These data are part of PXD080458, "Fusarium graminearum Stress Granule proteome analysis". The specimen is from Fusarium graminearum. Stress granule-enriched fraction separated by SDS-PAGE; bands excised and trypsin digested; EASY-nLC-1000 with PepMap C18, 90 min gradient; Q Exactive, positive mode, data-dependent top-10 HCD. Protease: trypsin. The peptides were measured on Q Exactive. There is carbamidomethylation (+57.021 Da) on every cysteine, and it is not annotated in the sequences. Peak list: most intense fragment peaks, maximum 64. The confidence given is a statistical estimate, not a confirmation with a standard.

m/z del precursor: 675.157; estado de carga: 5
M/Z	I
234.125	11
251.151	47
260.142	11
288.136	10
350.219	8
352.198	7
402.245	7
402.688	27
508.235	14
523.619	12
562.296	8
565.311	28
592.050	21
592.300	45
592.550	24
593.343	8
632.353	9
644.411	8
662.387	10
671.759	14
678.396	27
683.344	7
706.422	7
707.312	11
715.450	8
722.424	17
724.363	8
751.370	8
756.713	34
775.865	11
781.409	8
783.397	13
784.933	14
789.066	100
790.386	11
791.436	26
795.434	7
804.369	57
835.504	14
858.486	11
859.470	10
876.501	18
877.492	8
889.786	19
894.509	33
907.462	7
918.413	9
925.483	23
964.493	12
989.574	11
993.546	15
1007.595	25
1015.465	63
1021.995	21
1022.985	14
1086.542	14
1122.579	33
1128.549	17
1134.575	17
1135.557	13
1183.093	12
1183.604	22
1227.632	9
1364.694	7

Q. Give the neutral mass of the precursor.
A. Applying (m/z − 1.00728) × 5 yields 3370.749 Da.

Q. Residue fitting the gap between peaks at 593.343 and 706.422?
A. Delta = 113.079; match: leucine or isoleucine (L/I) (residue mass 113.084).

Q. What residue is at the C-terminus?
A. It is arginine (R).

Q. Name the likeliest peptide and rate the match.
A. LHTLQLTSLPPKDDEDVMRPGNVHLYINR
Probability correct: 99%

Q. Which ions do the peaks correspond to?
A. y20+++ = 789.066, b2+ = 251.151, y19+++ = 756.713, b8+ = 894.509, y4+ = 565.311, y5+ = 678.396, b9+ = 1007.595, y20++ M+1 = 1183.604, y17++ = 1021.995, b8-H2O+ = 876.501, y19++ = 1134.575, y13++ = 784.933, precursor-NH3^5 = 671.759, y20++ = 1183.093, y13+++ = 523.619, b9-H2O+ = 989.574, b5+ = 593.343, b8-NH3+ = 877.492, y18+++ = 724.363, internal VHL = 350.219, b6+ = 706.422, b3+ = 352.198, y3+ = 402.245

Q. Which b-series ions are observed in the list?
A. b2, b3, b5, b6, b8 and b9.

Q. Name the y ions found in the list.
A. y3, y4, y5, y13, y17, y18, y19 and y20.